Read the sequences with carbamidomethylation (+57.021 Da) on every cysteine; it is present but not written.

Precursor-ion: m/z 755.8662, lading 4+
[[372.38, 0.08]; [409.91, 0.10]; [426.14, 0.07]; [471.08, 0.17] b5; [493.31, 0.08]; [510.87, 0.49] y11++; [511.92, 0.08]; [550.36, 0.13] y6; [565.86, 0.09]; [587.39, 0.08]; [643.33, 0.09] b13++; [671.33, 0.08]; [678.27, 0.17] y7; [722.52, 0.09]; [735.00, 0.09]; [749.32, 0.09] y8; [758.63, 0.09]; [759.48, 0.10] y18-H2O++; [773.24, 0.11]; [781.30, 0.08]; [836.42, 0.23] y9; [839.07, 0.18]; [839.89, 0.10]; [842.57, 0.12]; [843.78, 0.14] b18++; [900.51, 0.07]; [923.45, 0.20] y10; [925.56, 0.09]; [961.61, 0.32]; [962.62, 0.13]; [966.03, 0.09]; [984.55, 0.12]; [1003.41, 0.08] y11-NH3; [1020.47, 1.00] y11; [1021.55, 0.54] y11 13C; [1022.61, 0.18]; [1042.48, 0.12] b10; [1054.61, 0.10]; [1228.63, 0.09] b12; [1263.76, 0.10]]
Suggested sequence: AADNVSDKLQSVGISSGGADGAPSSAQTGGTSK
Estimated probability: 0.90
Alternative assignments: none in contention
Chemical formula: C121H202N38O52
Theoretical neutral mass: 3019.4330 Da
Intensity explained: 57%
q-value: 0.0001
Observed mass: 3019.436 Da

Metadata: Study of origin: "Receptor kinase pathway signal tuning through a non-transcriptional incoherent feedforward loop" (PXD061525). The specimen is from Arabidopsis thaliana. Sample conditions: treatment: CLE45 peptide; material: roots; dose: 20 nM; time: 3 h treatment; extract: anti-GFP immunoprecipitate, gel lane 15-250 kDa. enzyme=trypsin. Instrument | Orbitrap Fusion. The fragment scans are low resolution (about ±0.5 m/z).